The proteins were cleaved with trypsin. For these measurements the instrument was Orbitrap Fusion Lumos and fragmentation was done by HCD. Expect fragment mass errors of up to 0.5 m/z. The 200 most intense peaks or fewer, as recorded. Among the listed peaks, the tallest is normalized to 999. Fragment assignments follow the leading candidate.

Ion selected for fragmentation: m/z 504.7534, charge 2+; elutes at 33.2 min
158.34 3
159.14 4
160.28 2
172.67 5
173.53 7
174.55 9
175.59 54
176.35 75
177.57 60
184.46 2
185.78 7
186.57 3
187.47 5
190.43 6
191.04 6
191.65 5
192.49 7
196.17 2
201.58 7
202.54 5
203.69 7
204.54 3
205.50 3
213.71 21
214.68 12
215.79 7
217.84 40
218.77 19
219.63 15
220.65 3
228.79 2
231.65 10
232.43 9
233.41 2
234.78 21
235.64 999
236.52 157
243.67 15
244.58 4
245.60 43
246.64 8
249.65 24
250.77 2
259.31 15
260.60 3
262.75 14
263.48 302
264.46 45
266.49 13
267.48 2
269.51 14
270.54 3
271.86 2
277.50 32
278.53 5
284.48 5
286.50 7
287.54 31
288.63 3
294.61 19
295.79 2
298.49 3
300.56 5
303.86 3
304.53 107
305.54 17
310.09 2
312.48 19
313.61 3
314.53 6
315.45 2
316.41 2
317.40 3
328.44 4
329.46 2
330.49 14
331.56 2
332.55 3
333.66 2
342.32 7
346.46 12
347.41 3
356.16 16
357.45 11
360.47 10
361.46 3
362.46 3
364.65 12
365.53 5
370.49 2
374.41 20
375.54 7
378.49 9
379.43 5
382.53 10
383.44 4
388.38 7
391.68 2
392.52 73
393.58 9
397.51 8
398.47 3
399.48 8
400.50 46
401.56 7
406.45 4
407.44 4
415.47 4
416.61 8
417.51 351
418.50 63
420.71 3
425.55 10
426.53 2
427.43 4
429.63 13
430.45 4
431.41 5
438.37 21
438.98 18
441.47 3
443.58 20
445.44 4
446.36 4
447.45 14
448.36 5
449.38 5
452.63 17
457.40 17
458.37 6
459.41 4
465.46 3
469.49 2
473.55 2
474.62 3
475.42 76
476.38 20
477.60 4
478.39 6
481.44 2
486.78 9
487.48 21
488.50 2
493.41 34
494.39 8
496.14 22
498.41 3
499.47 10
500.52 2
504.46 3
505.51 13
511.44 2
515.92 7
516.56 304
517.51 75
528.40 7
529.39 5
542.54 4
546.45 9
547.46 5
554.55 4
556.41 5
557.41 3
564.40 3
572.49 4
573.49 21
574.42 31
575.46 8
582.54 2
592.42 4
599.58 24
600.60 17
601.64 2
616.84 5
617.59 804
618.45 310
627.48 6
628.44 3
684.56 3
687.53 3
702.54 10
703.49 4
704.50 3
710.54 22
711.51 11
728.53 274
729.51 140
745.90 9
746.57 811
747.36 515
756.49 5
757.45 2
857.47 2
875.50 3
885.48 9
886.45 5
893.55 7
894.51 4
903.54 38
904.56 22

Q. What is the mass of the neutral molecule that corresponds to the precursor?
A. 1007.492 Da [(m/z − 1.00728) × 2].

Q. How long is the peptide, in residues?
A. It has 8 residues.

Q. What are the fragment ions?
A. y2 304.53; y3 417.51; y4 516.56; y5 617.59; y6 746.57; b2 263.48; b3 392.52; b4 493.41; y3-NH3 400.50; y5-H2O 599.58; y6-H2O 728.53; b4-H2O 475.42; b5-H2O 574.42; p-H2O(2+) 496.14; b3 iso1 393.58; y3-NH3 iso1 401.56; y3 iso1 418.50; b4-H2O iso1 476.38; b4 iso1 494.39; y4 iso1 517.51; b5-H2O iso1 575.46; y5 iso1 618.45; y6-H2O iso1 729.51

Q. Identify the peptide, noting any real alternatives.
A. DFETVLER - very strong, 99%

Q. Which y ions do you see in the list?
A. y2, y3, y4, y5 and y6.

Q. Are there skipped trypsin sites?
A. No, none.